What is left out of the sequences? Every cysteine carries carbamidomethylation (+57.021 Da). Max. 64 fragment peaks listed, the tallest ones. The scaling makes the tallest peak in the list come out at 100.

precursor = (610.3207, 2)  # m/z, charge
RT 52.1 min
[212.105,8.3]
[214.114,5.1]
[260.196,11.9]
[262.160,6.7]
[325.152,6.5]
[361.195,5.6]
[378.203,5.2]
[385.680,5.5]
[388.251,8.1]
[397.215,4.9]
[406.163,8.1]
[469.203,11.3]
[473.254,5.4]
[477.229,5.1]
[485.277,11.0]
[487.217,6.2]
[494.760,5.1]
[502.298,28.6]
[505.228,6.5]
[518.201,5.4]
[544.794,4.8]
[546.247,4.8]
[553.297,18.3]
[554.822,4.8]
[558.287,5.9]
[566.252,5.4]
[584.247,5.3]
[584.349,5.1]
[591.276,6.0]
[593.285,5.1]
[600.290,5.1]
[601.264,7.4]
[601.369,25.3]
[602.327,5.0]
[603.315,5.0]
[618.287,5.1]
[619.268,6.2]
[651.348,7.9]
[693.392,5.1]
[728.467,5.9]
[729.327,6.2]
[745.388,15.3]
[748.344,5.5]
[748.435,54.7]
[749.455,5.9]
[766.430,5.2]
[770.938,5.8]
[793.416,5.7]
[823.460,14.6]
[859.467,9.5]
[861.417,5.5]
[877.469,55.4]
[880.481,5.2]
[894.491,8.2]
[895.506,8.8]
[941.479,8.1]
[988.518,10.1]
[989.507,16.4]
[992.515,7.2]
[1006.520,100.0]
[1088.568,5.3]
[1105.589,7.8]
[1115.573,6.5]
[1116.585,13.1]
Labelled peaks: y2 260.196 | y3 388.251 | y4 502.298 | y5 601.369 | y6 748.435 | y7 877.469 | y8 1006.520 | y9 1105.589 | y9++ 553.297 | b5 619.268 | y4-NH3 485.277 | y7-H2O 859.467 | y8-H2O 988.518 | y8-H2O++ 494.760 | y9-NH3 1088.568 | b3-H2O 325.152 | b5-H2O 601.264 | a5 591.276 | internal-EEF 406.163 | internal-VEEF 505.228
Proposed sequence: NVEEFVNQLK
Certainty: secure, 99%
Next best: n/a
Modified residues: none; Chemical formula: C54H86N14O18; Calculated mass: 1218.6245 Da; Precursor error: +2.0 ppm; Residues the ladder does not order: L9-K10

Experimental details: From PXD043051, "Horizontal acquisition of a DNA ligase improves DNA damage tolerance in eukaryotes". Sample from Adineta vaga. Experimental condition: material: whole animal soluble protein extract. The digesting enzyme was trypsin. Instrument | timsTOF Pro.